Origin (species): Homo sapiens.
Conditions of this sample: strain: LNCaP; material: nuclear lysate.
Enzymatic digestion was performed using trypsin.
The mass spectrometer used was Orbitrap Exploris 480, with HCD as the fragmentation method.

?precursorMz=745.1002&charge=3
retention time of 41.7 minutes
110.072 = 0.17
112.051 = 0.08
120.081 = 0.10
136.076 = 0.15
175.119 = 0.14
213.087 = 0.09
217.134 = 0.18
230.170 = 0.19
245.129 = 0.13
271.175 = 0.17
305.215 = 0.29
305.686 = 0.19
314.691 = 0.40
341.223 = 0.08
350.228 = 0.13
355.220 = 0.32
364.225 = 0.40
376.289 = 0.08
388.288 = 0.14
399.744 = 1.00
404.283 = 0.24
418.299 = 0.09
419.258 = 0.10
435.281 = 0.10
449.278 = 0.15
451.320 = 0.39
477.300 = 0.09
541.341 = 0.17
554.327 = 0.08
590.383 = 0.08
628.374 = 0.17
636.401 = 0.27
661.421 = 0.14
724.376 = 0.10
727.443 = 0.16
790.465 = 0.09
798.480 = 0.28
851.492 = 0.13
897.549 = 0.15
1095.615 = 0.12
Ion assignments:
451.320 y1
636.401 y3
851.492 y5
1095.615 y7
404.283 b1
541.341 b2
271.175 b2^2+
628.374 b3
314.691 b3^2+
727.443 b4
364.225 b4^2+
798.480 b5
399.744 b5^2+
897.549 b6
449.278 b6^2+
305.686 b3-H2O^2+
355.220 b4-H2O^2+
376.289 a1
217.134 PF-CO internal
245.129 PF internal
110.072 imm(H)
120.081 imm(F)
305.215 whole tag
Top hit: (tmtpro)-VHSVAVIGAPFSQGQK(tmtpro)
Confidence: very strong
Runners-up: n/a
PTMs: a TMTpro tag on the N-terminus and a TMTpro tag on K16
Molecular formula: C89[13C]14H167N23[15N]4O27
Monoisotopic mass: 2232.2876 Da
Cleavages seen: 10 of 15
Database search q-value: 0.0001
Protein's organism: Homo sapiens
Cleavage: one end was not made by the enzyme